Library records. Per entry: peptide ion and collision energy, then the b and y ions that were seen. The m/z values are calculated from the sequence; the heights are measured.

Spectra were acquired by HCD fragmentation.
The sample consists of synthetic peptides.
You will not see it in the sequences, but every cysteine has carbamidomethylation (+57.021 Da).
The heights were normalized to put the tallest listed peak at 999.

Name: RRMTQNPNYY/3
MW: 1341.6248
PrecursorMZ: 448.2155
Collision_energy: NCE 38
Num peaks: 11
182.0812 230 y1
273.1525 20 b4^2+
337.1818 150 b5^2+
345.1445 40 y2
394.2032 999 b6^2+
442.7296 200 b7^2+
499.7511 689 b8^2+
545.2977 20 b4
673.3563 40 b5
787.3992 50 b6
998.4949 30 b8

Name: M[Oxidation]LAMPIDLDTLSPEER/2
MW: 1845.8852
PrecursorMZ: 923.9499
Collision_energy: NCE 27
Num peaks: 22
175.1190 20 y1
261.1267 569 b2
304.1616 170 y2
332.1638 939 b3
463.2043 210 b4
530.2569 170 y4
617.2889 180 y5
673.3412 20 b6
692.8514 150 y12^2+
730.3730 40 y6
758.3716 80 y13^2+
788.3681 10 b7
831.4207 110 y7
901.4521 10 b8
946.4476 110 y8
1059.5317 90 y9
1174.5586 130 y10
1230.6108 10 b11
1287.6427 40 y11
1384.6954 999 y12
1515.7360 170 y13
1586.7731 80 y14

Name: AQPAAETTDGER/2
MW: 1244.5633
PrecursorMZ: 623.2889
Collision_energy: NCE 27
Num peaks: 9
200.1030 210 b2
361.1830 30 y3
523.7411 999 y10^2+
577.2576 20 y5
678.3053 40 y6
807.3479 40 y7
878.3850 80 y8
949.4221 30 y9
1046.4749 410 y10

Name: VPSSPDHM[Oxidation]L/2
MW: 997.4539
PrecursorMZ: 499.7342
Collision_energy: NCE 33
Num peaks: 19
132.1019 70 y1
197.1284 230 b2
279.1373 180 y2
284.1605 40 b3
314.6416 80 y5^2+
358.1576 20 y6^2+
360.6692 70 b7^2+
371.1925 40 b4
416.1962 260 y3
434.1869 30 b8^2+
450.2000 999 y8^2+
468.2453 10 b5
531.2231 60 y4
583.2722 20 b6
628.2759 609 y5
715.3079 430 y6
720.3311 120 b7
802.3400 729 y7
899.3928 270 y8

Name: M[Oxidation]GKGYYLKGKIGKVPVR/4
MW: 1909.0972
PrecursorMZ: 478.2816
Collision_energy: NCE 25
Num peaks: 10
175.1190 111 y1
186.1237 333 y3^2+
371.2401 999 y3
470.3085 222 y4
477.3164 333 y9^2+
479.2468 222 b8^2+
480.9392 333 b13^3+
513.9620 777 b14^3+
526.6557 222 y14^3+
541.3638 333 y10^2+

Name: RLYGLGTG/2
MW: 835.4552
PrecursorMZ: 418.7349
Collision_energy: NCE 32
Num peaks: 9
177.0870 260 y2
234.1084 50 y3
270.1924 70 b2
381.2189 30 b7^2+
433.2558 120 b3
490.2773 979 b4
603.3613 719 b5
660.3828 999 b6
761.4304 20 b7

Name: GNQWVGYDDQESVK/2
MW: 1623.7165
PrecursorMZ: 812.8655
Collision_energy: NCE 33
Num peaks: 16
147.1128 170 y1
172.0717 410 b2
246.1812 70 y2
300.1302 919 b3
333.2133 300 y3
462.2558 180 y4
486.2096 390 b4
585.2780 140 b5
590.3144 210 y5
642.2994 20 b6
705.3414 180 y6
820.3683 210 y7
983.4316 130 y8
1040.4531 999 y9
1139.5215 440 y10
1325.6008 150 y11

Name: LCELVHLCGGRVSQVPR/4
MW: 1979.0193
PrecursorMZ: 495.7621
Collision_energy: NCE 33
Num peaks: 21
175.1190 100 y1
272.1717 80 y2
274.1220 80 b2
371.2401 20 y3
403.1646 290 b3
455.9105 430 y12^3+
478.2752 110 y9^2+
488.9333 140 y13^3+
516.2487 10 b4
526.6279 70 y14^3+
558.2905 410 y10^2+
569.6422 180 y15^3+
586.3307 50 y5
614.8326 729 y11^2+
622.9857 450 y16^3+
683.3621 999 y12^2+
685.3992 50 y6
732.8962 440 y13^2+
789.4383 320 y14^2+
853.9596 50 y15^2+
854.9347 20 b15^2+

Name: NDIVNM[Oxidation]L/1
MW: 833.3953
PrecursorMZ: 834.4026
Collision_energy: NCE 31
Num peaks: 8
230.0771 559 b2
279.1373 340 y2
343.1612 999 b3
393.1802 440 y3
442.2296 160 b4
492.2487 90 y4
556.2725 50 b5
703.3079 70 b6

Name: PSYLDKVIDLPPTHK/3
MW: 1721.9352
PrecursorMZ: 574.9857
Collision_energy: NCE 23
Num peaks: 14
185.0921 333 b2
290.1661 333 y5^2+
458.7606 333 b8^2+
482.2722 333 y4
516.2740 333 b9^2+
572.8160 500 b10^2+
579.3250 999 y5
692.4090 166 y6
769.9325 500 y13^2+
807.4359 333 y7
813.4485 666 y14^2+
920.5200 166 y8
1031.5408 166 b9
1144.6249 166 b10